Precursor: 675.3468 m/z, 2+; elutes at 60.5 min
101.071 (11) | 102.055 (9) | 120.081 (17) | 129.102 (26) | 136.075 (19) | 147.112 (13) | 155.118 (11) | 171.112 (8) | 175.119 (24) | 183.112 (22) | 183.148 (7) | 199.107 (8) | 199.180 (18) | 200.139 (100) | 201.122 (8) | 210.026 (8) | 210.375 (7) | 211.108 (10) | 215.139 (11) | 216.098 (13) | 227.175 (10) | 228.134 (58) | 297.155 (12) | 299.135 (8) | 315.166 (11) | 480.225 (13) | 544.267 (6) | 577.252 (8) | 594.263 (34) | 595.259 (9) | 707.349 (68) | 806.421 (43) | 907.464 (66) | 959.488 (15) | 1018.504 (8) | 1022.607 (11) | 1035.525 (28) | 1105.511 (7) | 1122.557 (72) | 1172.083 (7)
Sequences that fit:
#1 NLSQTVLNAM[Dioxidation]AR - 0.85
#2 other - 0.15
Matched intensity: 72%
Backbone bonds with an ion: 8 of 11
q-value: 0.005
Organism: Marchantia polymorpha
Measured neutral mass: 1348.679 Da
Order taken from the database: N1-L2, A9-A11
Annotated peaks: 101.071 immonium Q, 175.119 y1, 183.112 internal LS-H2O, 200.139 a2, 201.122 internal LS, 211.108 b2-NH3, 216.098 internal SQ, 228.134 b2, 297.155 b3-H2O, 315.166 b3, 480.225 y4, 544.267 b5, 594.263 y5, 707.349 y6, 806.421 y7, 907.464 y8, 1018.504 y9-NH3, 1035.525 y9, 1122.557 y10

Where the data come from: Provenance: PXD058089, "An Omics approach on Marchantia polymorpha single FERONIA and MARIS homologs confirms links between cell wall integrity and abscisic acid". The origin of the sample is Marchantia polymorpha. The sample: run type: fraction series; material: thallus with rhizoids; pooled conditions: Tak-1, Tak-2, Mpfer-1, Mpmri-1; extract: strong cation exchange fractionation; fraction: SCX fraction 7. Proteolysis was carried out with trypsin. Instrument: Q Exactive Plus, HCD.